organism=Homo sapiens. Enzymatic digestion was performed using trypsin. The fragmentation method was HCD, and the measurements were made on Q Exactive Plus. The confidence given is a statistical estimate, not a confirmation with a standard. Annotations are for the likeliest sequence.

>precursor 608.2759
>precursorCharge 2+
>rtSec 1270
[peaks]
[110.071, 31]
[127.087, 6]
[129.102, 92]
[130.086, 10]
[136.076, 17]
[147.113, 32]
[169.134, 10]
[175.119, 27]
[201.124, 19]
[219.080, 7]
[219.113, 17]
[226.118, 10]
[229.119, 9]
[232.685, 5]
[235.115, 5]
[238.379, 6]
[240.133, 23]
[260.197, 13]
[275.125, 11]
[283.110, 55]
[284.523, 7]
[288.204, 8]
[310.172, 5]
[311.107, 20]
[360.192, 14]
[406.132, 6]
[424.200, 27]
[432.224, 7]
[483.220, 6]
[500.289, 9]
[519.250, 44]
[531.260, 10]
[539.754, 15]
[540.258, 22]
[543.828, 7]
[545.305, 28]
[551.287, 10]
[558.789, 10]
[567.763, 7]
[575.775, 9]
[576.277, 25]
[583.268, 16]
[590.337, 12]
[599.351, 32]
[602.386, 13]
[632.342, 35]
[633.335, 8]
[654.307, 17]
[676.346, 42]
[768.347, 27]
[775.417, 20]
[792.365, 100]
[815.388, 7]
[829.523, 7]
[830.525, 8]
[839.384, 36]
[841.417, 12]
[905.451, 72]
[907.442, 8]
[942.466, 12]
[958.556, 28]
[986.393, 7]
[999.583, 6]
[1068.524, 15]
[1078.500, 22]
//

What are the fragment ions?
- y1 +R, 175.12
- y3 +QE, 432.22
- y4 +S, 519.25
- y5 +L, 632.34
- y6 +C(+57.02), 792.37
- y7 +L, 905.45
- y8 +Y, 1068.52
- b2 +M(+15.99)Y, 311.11
- b3-CH4SO, 360.19
- a2, 283.11
- parent-CH4SO^2+, 576.28
- imm. Y, 136.08

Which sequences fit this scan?
M(+15.99)YLC(+57.02)LSQER [very high]

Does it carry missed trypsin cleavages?
None present.

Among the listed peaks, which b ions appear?
b2.

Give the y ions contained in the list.
y1, y3, y4, y5, y6, y7 and y8.